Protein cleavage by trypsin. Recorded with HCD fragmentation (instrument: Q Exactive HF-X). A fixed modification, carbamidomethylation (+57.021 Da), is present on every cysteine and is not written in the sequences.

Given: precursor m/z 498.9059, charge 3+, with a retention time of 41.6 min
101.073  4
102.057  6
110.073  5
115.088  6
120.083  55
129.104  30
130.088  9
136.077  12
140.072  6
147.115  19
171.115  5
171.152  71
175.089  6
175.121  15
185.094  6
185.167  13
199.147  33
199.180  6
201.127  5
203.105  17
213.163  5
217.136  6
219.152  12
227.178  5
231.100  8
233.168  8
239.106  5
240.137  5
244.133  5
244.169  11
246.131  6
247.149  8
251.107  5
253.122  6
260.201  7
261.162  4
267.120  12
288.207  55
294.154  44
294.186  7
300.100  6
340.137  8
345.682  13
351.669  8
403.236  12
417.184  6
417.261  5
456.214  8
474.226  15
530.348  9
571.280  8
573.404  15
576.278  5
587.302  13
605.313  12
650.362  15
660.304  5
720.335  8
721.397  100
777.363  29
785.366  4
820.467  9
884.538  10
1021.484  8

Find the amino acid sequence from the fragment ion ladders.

At charge 3+, a precursor m/z of 498.9059 gives a neutral mass of 1493.696 Da.

y series, C-terminal residue first, counted from water plus a proton (19.018):
y1 175.121: +156.103 = R
y2 288.207: +113.086 = L/I
y3 403.236: +115.029 = D
y 605.313: +202.077 = maybe A + M, or D + S, or T + T; order not shown
y 720.335: +115.022 = D
y 777.363: +57.028 = G
y 1021.484: +244.121 = maybe F + P, or L/I + M; order not shown
Mass difference, last y ion to MH+: 473.22 = residues left unassigned

Reading the b ions from the N-terminus, with a proton (1.007) as the start:
b2 231.100: +230.093 = maybe E + T, or M + V; order not shown
b4 474.226: +243.126 = maybe D + K, or R + S; order not shown
b5 571.280: +97.054 = P

Between the cleavages of b 571.280 and y 777.363, by the precursor mass: 147.07 = F

What the steps support is (230.093 Da)(243.126 Da)PFGD(202.077 Da)DLR; they leave the rest open. I and L are not distinguished.

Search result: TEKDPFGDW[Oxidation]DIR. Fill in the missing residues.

230.093: TE, 230.090 by calculation
243.126: KD, 243.122 by calculation
202.077: W[Oxidation], 202.074 by calculation
Its calculated mass is 1493.679 Da, and the precursor gives 1493.696.

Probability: 90%
Explained peaks: y1 at 175.121, y2 at 288.207, y3 at 403.236, y4 at 605.313, y5 at 720.335, y6 at 777.363, y8 at 1021.484, b2 at 231.100, b4 at 474.226, b5 at 571.280, y4-H2O at 587.302, y4-H2O²⁺ at 294.154, y5-H2O²⁺ at 351.669, b4-H2O at 456.214, a2 at 203.105, int DPFG at 417.184, imm E at 102.057, imm F at 120.083